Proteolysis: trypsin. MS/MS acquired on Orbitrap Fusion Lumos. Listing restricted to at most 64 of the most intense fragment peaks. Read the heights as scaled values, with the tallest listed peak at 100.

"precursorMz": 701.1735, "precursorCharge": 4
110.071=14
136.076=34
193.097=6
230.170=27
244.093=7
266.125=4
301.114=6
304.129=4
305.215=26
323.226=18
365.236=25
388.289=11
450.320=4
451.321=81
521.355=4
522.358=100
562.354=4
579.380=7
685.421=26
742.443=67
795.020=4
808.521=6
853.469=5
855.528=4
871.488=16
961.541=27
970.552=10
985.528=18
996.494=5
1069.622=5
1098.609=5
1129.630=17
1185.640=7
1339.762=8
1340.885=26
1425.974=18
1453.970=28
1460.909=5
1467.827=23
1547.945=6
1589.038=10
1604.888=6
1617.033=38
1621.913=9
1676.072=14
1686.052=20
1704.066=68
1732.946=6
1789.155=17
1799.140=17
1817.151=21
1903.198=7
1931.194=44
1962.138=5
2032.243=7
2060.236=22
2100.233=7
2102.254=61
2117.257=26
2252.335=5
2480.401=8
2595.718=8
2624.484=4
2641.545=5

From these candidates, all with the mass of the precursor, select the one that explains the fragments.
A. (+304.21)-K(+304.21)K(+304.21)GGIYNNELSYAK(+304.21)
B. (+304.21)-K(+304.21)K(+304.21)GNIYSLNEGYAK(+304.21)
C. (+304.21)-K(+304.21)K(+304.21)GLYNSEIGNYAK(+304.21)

B, sequence (+304.21)-K(+304.21)K(+304.21)GNIYSLNEGYAK(+304.21).

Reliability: high, 99%
Peak assignments: y1 at 451.321, y2 at 522.358, y3 at 685.421, y4 at 742.443, y5 at 871.488, y6 at 985.528, y7 at 1098.609, y8 at 1185.640, b4 at 1340.885, b5 at 1453.970, b6 at 1617.033, b7 at 1704.066, b8 at 1817.151, b9 at 1931.194, b10 at 2060.236, b11 at 2117.257, y5-H2O at 853.469, b7-H2O at 1686.052, b8-H2O at 1799.140, b11-NH3 at 2100.233, a5 at 1425.974, a6 at 1589.038, a7 at 1676.072, a8 at 1789.155, a9 at 1903.198, a10 at 2032.243, int. NE at 244.093, int. NEG at 301.114, Imm-Y at 136.076, cleaved tag at 305.215